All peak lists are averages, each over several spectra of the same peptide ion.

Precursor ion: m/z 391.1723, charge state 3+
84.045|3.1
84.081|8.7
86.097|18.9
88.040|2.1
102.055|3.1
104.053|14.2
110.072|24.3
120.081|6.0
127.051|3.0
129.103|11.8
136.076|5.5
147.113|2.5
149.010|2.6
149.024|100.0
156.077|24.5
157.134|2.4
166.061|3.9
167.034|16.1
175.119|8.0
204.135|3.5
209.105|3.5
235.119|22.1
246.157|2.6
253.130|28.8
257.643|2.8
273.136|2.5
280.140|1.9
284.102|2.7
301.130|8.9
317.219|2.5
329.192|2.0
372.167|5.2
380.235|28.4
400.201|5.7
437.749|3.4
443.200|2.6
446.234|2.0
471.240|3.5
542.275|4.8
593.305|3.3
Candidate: VYHAAMMDPH, 0.99
Elemental formula: C51H74N14O14S2
Calculated mass: 1170.4950 Da
Share of listed intensity explained: 36%
Protein match: Alpha-galactosidase (melA, P06720)
Matched peaks: 156.08 y1+ +H, 253.13 y2+ +P, 400.20 b3+ +VYH, 471.24 b4+ +A, 542.28 b5+ +A, 235.12 y2-H2O+, 280.14 internal HAA, 372.17 internal YHA, 443.20 internal YHAA, 88.04 Imm-D, 104.05 Imm-M, 110.07 Imm-H, 136.08 Imm-Y

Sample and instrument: Taxonomy: Escherichia coli. The experiment used HCD for fragmentation.